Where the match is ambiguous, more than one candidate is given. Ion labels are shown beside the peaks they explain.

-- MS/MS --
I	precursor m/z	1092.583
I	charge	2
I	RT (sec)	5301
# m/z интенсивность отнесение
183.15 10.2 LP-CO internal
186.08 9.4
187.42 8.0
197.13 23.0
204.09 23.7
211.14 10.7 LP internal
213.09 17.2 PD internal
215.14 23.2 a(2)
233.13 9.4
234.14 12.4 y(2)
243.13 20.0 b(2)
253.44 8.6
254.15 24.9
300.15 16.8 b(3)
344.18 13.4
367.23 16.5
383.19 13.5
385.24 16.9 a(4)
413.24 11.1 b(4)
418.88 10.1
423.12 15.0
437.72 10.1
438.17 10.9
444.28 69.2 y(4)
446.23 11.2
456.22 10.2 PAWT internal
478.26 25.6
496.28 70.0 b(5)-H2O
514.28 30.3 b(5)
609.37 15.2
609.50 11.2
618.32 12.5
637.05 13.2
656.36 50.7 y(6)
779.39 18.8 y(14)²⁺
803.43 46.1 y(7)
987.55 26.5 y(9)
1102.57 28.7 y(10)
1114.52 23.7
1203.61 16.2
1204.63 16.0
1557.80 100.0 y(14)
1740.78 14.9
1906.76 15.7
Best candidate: ELGLTLPAWTN[+0.9840]AIFPDPLSK
Confidence: very high, 99%
Lower-ranked matches: none in contention
Modifications: deamidation on N11
Chemical formula: C103H158N22O30
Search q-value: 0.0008
Precursor neutral mass: 2183.151 Da
Residues whose order the peaks leave open: E1-L2, P7-T10, A12-I13, P15-D16, P17-L18, S19-K20

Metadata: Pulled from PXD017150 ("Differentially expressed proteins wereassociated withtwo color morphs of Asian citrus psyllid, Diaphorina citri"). The biological material was derived from Diaphorina citri. The study compares protein profiles of blue and non-blue (gray and yellow) color morphs of the Asian citrus psyllid, which differ in flight capacity and in how efficiently they transmit the Huanglongbing-associated bacterium. It also asks how infection with that bacterium changes the abundance of immunity-related proteins in each morph. Whole psyllids cryoground, TCA/acetone precipitation, urea/TEAB resuspension, DTT reduction, MMTS alkylation, trypsin digestion, MCX SPE cleanup; LC-MS/MS on a Q Exactive. Protease used: trypsin. Instrument: Q Exactive.